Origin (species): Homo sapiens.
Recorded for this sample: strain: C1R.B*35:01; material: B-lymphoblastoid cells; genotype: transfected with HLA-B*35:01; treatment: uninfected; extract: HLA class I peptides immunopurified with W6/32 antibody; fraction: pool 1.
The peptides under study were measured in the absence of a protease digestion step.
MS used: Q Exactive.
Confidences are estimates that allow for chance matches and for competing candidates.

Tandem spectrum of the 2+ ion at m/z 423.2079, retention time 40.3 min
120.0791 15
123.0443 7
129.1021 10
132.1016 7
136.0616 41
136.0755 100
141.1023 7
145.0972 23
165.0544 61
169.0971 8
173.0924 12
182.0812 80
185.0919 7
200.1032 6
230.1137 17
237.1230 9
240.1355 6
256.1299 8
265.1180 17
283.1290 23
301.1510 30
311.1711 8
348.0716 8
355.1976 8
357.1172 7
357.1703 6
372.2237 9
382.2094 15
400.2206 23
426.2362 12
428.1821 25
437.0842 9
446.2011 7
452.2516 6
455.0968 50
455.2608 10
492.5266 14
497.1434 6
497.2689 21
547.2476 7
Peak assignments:
* 182.0812 = y1
* 283.1290 = y2
* 173.0924 = b2
* 230.1137 = b3
* 301.1510 = b4
* 400.2206 = b5
* 265.1180 = y2-H2O
* 428.1821 = y3-H2O
* 382.2094 = b5-H2O
* 145.0972 = a2
* 372.2237 = a5
* 200.1032 = int(AGA)
* 136.0755 = Y immonium
Matches: {"TAGAVYTY": "99%"}
PTMs: none | Theoretical neutral mass: 844.3967 Da | Precursor error: +5.4 ppm | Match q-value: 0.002 | From protein: Nitric oxide synthase-interacting protein (NOSIP, Q9Y314) | Protein positions: 9-16 | Organism: Homo sapiens | Residues whose order the peaks leave open: T1-A2
Likely also present: SPAVAAPAY, charge 2, m/z 423.72; its peaks: b2 185.0919, b3 256.1299, b4 355.1976, b5 426.2362, b6 497.2689